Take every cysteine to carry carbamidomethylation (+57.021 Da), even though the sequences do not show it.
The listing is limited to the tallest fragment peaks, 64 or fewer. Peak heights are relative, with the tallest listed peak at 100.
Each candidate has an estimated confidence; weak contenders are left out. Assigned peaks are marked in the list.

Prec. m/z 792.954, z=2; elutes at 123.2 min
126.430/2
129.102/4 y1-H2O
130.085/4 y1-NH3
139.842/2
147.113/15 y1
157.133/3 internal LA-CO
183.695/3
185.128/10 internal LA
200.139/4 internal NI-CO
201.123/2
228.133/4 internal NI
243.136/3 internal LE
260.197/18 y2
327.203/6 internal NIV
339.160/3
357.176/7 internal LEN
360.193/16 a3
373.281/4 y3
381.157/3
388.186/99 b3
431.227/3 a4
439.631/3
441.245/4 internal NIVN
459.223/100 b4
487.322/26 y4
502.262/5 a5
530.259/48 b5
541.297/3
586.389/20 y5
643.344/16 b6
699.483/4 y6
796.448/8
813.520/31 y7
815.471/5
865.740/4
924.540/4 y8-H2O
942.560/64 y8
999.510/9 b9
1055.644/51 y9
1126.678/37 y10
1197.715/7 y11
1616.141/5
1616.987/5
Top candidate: [Glu->pyro-Glu]-EYLAALENIVNILK (0.75) / something else (0.25)

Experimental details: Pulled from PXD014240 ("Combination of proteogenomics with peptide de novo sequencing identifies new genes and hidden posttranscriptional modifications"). The sample was obtained from Sordaria macrospora. Recorded for this sample: strain: R19027 (wild type); genotype: wild type; genome: PRJNA391581; material: mycelium; time: 7 days; medium: BMM liquid medium; method: trypsin digestion, pH 8. Proteins were digested with trypsin.